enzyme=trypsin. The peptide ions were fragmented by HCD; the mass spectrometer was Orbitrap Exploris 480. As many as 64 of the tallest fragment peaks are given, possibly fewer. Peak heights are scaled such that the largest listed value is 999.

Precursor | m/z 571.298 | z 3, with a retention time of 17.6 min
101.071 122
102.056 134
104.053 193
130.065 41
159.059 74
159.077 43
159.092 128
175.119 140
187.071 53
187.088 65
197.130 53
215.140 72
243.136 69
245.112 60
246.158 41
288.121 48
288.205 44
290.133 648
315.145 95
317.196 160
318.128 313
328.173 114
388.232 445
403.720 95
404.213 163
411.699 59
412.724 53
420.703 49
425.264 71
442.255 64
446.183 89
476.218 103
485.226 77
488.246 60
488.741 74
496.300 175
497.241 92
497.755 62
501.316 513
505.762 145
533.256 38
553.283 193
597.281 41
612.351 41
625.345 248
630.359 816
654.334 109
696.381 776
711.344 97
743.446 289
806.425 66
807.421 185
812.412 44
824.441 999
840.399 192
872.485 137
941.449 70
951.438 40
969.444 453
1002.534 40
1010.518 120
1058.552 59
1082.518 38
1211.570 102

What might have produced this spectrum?
GRNPQTGEEIEIAAAR - 99%

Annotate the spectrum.
- 175.119: y(1)
- 246.158: y(2)
- 317.196: y(3)
- 388.232: y(4)
- 501.316: y(5)
- 630.359: y(6)
- 743.446: y(7)
- 872.485: y(8)
- 1058.552: y(10)
- 328.173: b(3)
- 553.283: b(5)
- 654.334: b(6)
- 840.399: b(8)
- 420.703: b(8)^2
- 969.444: b(9)
- 485.226: b(9)^2
- 1082.518: b(10)
- 1211.570: b(11)
- 612.351: y(6)-H2O
- 411.699: b(8)-H2O^2
- 951.438: b(9)-H2O
- 476.218: b(9)-H2O^2
- 533.256: b(10)-NH3^2
- 597.281: b(11)-H2O^2
- 941.449: a(9)
- 159.077: TG internal
- 187.071: GE internal
- 215.140: EI-CO internal
- 243.136: EI internal
- 288.121: TGE internal
- 101.071: Q immonium
- 102.056: E immonium
Probable co-eluting peptide: MWQAEAHIR, charge 2, m/z 571.28; its peaks: y(2) 288.205, b(2) 318.128, y(3) 425.264, y(4) 496.300, y(5) 625.345, y(6) 696.381, y(7) 824.441, y(8) 1010.518